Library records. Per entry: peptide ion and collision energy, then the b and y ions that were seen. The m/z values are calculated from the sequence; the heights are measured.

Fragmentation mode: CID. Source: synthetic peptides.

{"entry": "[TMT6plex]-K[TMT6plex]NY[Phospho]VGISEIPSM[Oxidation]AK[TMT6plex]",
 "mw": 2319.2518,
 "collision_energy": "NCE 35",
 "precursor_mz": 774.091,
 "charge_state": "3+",
 "mz_values": [376.276, 389.720, 446.262, 447.313, 472.754, 510.783, 522.288, 550.799, 587.428, 594.348, 607.341, 610.842, 650.857, 681.380, 701.471, 715.378, 778.433, 820.447, 891.517, 937.480, 972.999, 1020.560, 1043.569, 1100.591, 1107.592, 1213.675, 1429.749, 1542.833],
 "intensity_values": [50, 90, 30, 60, 30, 10, 50, 50, 20, 30, 240, 10, 20, 30, 70, 999, 80, 20, 60, 10, 30, 20, 30, 20, 40, 30, 10, 50],
 "annotation": ["y1", "y5(2+)", "y6(2+)", "y2", "b3(2+)", "y7(2+)", "b4(2+)", "b5(2+)", "b1", "y3", "b6(2+)", "y9(2+)", "b7(2+)", "y4", "b2", "b8(2+)", "y5", "b10(2+)", "y6", "b12(2+)", "b13(2+)", "y7", "b4", "b5", "y8", "b6", "b8", "b9"]}

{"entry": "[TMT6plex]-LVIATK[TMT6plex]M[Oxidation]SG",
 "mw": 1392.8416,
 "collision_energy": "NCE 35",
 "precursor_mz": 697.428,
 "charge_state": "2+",
 "mz_values": [310.107, 343.254, 442.323, 526.305, 542.878, 555.407, 616.396, 626.444, 659.912, 727.492, 768.412, 839.449, 952.534, 1051.602, 1084.749],
 "intensity_values": [10, 829, 979, 20, 999, 789, 450, 470, 350, 190, 330, 589, 669, 519, 40],
 "annotation": ["y3", "b1", "b2", "y8(2+)", "b6(2+)", "b3", "b7(2+)", "b4", "b8(2+)", "b5", "y5", "y6", "y7", "y8", "b6"]}

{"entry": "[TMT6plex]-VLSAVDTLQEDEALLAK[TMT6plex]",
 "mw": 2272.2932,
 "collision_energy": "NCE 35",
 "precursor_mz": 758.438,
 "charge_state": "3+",
 "mz_values": [329.239, 376.276, 442.323, 447.313, 529.355, 560.397, 600.392, 623.348, 673.481, 699.460, 744.518, 814.487, 915.535, 988.588, 1028.619, 1156.677, 1285.720],
 "intensity_values": [19, 666, 37, 999, 19, 425, 19, 222, 111, 92, 37, 37, 148, 37, 130, 55, 55],
 "annotation": ["b1", "y1", "b2", "y2", "b3", "y3", "b4", "y9(2+)", "y4", "b5", "y5", "b6", "b7", "y7", "b8", "b9", "b10"]}

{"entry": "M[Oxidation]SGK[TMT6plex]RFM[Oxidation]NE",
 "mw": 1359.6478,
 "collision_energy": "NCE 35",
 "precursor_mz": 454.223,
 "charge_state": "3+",
 "mz_values": [148.060, 235.075, 262.103, 325.181, 403.231, 409.139, 476.765, 535.287, 550.283, 556.207, 563.797, 607.313],
 "intensity_values": [87, 43, 130, 43, 152, 87, 130, 22, 695, 87, 326, 999],
 "annotation": ["y1", "b2", "y2", "b4(2+)", "b5(2+)", "y3", "b6(2+)", "y6(2+)", "b7(2+)", "y4", "y7(2+)", "y8(2+)"]}

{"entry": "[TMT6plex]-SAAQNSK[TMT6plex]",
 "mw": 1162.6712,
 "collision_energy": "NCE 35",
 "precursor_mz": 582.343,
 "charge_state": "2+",
 "mz_values": [317.202, 376.276, 388.239, 424.245, 459.276, 463.308, 577.351, 587.335, 701.378, 705.409, 776.446, 788.410, 847.484],
 "intensity_values": [662, 484, 757, 21, 831, 599, 358, 189, 441, 715, 999, 337, 894],
 "annotation": ["b1", "y1", "b2", "y6(2+)", "b3", "y2", "y3", "b4", "b5", "y4", "y5", "b6", "y6"]}

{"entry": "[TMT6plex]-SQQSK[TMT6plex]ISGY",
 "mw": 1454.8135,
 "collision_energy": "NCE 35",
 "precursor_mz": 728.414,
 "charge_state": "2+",
 "mz_values": [317.202, 326.135, 445.261, 509.308, 565.850, 573.319, 609.366, 637.877, 660.351, 796.477, 883.509, 1011.567, 1017.609, 1130.693, 1139.626],
 "intensity_values": [110, 10, 130, 999, 749, 170, 809, 400, 90, 110, 270, 150, 40, 20, 150],
 "annotation": ["b1", "y3", "b2", "b5(2+)", "b6(2+)", "b3", "b7(2+)", "b8(2+)", "b4", "y5", "y6", "y7", "b5", "b6", "y8"]}

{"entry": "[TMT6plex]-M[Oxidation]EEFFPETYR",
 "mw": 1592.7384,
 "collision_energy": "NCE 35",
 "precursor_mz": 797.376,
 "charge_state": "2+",
 "mz_values": [338.182, 377.206, 439.230, 506.248, 544.756, 568.273, 635.291, 665.325, 782.359, 812.394, 929.428, 959.462, 1026.480, 1088.505, 1155.523, 1217.547, 1256.571, 1419.634],
 "intensity_values": [80, 120, 929, 230, 20, 30, 270, 749, 220, 380, 809, 999, 20, 699, 460, 490, 90, 100],
 "annotation": ["y2", "b1", "y3", "b2", "y8(2+)", "y4", "b3", "y5", "b4", "y6", "b5", "y7", "b6", "y8", "b7", "y9", "b8", "b9"]}